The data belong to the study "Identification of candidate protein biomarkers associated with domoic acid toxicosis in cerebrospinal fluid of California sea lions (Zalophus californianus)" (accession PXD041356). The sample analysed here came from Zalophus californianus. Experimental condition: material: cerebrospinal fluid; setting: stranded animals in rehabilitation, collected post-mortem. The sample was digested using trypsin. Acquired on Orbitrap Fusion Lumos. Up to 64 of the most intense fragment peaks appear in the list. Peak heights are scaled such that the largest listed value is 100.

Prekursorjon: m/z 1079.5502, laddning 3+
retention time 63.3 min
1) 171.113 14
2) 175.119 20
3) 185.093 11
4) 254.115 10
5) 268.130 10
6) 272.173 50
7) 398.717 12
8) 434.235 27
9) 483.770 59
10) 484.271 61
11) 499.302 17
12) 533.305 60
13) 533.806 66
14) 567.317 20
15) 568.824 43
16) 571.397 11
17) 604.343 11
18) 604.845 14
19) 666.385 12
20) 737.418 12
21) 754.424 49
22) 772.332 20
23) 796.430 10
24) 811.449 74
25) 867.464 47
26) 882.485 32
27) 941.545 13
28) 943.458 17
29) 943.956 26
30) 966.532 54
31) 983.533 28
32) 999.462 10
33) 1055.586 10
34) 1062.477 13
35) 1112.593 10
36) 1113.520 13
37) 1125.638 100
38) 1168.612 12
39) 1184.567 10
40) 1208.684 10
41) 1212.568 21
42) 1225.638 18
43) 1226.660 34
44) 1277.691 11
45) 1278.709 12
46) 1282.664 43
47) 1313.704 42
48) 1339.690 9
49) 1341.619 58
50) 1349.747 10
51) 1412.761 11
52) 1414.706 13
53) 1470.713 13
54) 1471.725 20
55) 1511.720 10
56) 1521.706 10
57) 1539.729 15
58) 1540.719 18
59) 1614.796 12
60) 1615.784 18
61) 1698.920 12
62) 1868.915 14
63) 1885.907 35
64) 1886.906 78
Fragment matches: 175.12 -> y1+, 571.40 -> y5+, 604.85 -> y12-H2O++, 772.33 -> b7+, 941.55 -> y9+, 999.46 -> b9+, 1113.52 -> b11+, 1125.64 -> y11+, 1184.57 -> a12+, 1208.68 -> y12-H2O+, 1212.57 -> b12+, 1226.66 -> y12+, 1313.70 -> y13+, 1341.62 -> b13+, 1412.76 -> y14+, 1511.72 -> a15+, 1521.71 -> b15-H2O+, 1539.73 -> b15+, 1540.72 -> b15+ isotope
Best match: RDPSSNDINGGVEPTPSTVSTPSPSADLLGLR
Match probability: 90%
Could also be: none
Calculated mass: 3235.5957 Da | Precursor mass error: +10.2 ppm | Share of listed intensity explained: 27% | Backbone bonds with an ion: 13 of 31 | Organism: Zalophus californianus | Observed mass: 3235.629 Da | Residues the ladder does not order: R1-D7, I8-N9, P14-T15, P16-T18, P22-S23, P24-D27, L28-L31